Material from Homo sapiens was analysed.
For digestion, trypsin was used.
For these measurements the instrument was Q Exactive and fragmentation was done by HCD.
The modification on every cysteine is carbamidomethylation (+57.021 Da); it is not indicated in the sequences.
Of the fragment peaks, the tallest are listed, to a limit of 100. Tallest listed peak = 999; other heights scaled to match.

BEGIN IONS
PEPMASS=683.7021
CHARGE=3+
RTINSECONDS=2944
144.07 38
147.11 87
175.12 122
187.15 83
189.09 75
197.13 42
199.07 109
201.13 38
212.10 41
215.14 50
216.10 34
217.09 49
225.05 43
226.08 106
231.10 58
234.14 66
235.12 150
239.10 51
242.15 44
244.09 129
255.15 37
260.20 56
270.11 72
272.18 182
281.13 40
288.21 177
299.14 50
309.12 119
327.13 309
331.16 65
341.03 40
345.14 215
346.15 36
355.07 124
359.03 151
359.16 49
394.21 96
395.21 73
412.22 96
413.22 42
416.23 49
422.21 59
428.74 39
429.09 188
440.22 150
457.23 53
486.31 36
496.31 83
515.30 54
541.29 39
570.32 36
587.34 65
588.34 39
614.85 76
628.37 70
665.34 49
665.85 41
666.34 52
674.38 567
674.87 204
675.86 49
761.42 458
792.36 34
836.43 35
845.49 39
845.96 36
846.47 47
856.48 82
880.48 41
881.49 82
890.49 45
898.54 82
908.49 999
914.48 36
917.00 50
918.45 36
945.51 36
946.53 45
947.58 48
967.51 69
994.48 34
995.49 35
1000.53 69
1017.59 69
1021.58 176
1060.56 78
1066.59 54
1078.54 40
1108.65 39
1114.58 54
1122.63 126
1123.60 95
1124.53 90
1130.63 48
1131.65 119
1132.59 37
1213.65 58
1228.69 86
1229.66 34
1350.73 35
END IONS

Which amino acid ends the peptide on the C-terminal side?
Arginine (R).

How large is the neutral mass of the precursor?
2048.084 Da; that is (m/z − 1.00728) times 3.

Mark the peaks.
ion	m/z
y1	175.12
a2	189.09
b2-H2O	199.07
b2	217.09
AAV internal	242.15
b3-H2O	270.11
b4	359.16
y7++	412.22
b5-H2O	440.22
y4	496.31
y12++	675.86
b8	836.43
y15++	845.96
y15++ 13C	846.47
y8	880.48
y16++	881.49
y17-NH3++	908.49
y17++	917.00
y9	967.51
y10	1066.59
y11	1213.65
y12	1350.73

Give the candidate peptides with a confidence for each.
1. DTAAVQLHFVSGNNVLAHR (99%)

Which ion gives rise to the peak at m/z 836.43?
m/z 836.43 is identified as b8, representing the first 8 residues (DTAAVQLH), charge 1+.

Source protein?
Msx2-interacting protein (SPEN, Q96T58), residues 3518 to 3536.